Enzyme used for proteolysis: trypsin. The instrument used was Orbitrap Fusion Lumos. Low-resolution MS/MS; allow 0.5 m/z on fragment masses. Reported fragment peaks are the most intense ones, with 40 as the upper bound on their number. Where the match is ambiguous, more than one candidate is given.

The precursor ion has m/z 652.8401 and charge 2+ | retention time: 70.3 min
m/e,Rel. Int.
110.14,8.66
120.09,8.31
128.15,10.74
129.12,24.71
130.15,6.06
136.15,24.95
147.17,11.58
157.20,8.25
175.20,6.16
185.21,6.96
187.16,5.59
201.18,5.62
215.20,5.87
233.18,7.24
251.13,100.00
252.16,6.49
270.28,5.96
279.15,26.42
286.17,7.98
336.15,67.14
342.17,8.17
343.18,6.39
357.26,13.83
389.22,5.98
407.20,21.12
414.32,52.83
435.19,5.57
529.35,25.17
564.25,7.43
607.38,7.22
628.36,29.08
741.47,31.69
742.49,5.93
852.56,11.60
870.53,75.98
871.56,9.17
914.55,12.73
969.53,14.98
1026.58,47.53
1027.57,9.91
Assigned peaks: 129.12 is y1-H2O, 136.15 is imm Y, 147.17 is y1, 251.13 is a2, 279.15 is b2, 336.15 is b3, 357.26 is y3, 407.20 is a4, 414.32 is y4, 435.19 is b4, 529.35 is y5, 564.25 is b5, 628.36 is y6, 741.47 is y7, 742.49 is y7 isotope, 852.56 is y8-H2O, 870.53 is y8, 871.56 is y8 isotope, 969.53 is y9, 1026.58 is y10, 1027.57 is y10 isotope
Ranking:
#1 N[+0.9840]YGVEIVDGPLK: secure
Modifications: deamidation on N1
Formula: C59H93N13O20
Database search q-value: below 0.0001
Measured neutral mass: 1303.666 Da